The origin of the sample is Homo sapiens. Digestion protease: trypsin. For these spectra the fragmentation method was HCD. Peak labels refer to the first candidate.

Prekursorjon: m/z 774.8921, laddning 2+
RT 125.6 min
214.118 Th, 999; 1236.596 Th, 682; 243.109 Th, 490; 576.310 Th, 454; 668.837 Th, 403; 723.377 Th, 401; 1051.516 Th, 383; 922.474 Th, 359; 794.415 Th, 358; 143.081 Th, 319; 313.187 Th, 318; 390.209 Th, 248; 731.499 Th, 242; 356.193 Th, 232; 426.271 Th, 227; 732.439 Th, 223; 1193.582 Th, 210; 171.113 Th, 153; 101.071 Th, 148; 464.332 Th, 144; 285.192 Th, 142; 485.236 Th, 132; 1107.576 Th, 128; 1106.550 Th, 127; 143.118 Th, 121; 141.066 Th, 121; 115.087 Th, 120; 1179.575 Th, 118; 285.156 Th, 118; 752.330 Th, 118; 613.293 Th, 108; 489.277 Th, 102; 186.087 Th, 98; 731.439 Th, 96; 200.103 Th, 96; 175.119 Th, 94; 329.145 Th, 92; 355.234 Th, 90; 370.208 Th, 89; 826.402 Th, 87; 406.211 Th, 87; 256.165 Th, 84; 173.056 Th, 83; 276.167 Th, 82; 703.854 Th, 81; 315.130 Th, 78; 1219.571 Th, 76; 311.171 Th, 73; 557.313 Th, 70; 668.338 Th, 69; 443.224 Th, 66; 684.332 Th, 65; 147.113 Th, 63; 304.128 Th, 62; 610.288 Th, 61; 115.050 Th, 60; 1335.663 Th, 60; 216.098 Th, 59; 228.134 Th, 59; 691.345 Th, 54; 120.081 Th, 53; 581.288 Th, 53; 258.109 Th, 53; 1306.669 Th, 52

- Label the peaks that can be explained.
  y1 +R (175.119), y2 +T (276.167), y3 +N (390.209), y4 +V (489.277), y5 +S (576.310), y6 +F (723.377), y7 +A (794.415), y8 +Q (922.474), y9 +E (1051.516), y10 +Q (1179.575), y11 +G (1236.596), y12 +V (1335.663), y12^2+ (668.338), y13^2+ +A (703.854), b1 +[Carbamyl]-V (143.081), b2 +A (214.118), b3 +V (313.187), b4 +G (370.208), b8 (826.402), y10-H2O^2+ (581.288), y11-NH3 (1219.571), b6-NH3 (610.288), a1 (115.087), a3 (285.192), int(AV-CO) (143.118), int(AV) (171.113), int(GQ) (186.087), int(QA) (200.103), int(NT) (216.098), int(AVG) (228.134), int(QE) (258.109), int(VGQ) (285.156), int(GQE) (315.130), int(EQA) (329.145), int(AVGQ) (356.193), imm Q (101.071), imm F (120.081)

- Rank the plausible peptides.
  [Carbamyl]-VAVGQEQAFSVNTR
Estimated confidence: high

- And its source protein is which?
  Filamin-C (FLNC, Q14315), residues 978 to 991.